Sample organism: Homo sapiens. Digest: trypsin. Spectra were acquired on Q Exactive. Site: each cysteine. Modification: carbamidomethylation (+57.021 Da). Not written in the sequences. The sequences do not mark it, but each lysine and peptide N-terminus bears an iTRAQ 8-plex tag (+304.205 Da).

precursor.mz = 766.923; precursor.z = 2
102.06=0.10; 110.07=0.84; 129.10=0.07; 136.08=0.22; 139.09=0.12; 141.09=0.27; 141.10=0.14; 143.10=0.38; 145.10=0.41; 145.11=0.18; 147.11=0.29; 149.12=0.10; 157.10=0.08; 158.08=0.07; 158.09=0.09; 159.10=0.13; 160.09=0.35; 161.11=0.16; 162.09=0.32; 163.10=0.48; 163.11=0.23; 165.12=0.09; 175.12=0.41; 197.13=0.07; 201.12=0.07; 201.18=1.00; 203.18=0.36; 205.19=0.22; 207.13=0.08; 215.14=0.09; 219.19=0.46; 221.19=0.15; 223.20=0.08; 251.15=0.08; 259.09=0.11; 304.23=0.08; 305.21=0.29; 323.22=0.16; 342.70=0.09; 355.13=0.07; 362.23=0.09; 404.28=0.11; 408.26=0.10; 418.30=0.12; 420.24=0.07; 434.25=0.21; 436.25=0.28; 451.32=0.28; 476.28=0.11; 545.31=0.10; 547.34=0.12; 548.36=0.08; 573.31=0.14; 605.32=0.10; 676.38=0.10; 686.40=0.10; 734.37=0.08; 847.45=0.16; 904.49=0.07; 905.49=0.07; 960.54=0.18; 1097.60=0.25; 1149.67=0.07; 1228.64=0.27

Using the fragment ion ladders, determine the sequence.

The precursor ion at m/z 766.923 carries charge 2+, so its neutral mass is 1531.831 Da.

The y series goes from the C-terminus, and its starting value is water plus a proton (19.018):
y1 175.12: +156.10 = R
y 476.28: +301.16 = a stretch that the mass alone does not identify
y 605.32: +129.04 = E
y 734.37: +129.05 = E
y 847.45: +113.08 = L/I
y 960.54: +113.09 = L/I
y 1097.60: +137.06 = H
Difference between MH+ and the last y ion: 435.24 = M with the terminal +304.21

The b series is read from the N-terminus and starts from a proton (1.007):
b1 436.25: +435.24 = M with the terminal +304.21
b2 573.31: +137.06 = H
b3 686.40: +113.09 = L/I

Reading, N- to C-terminus: MHLLEE(301.16 Da)R (unresolved stretches are given as masses). Leu and Ile weigh the same, so both are written L.

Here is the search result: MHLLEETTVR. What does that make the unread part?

TTV accounts for the 301.16 gap (calc. 301.164).
Its calculated mass is 1531.834 Da, and the precursor gives 1531.831.

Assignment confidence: very high
What each peak is:
ion	m/z
y1	175.12
y4	476.28
y5	605.32
y6	734.37
y7	847.45
y8	960.54
y9	1097.60
b1	436.25
b2	573.31
b3	686.40
y1-NH3	158.09
a1	408.26
a2	545.31
E immonium	102.06
H immonium	110.07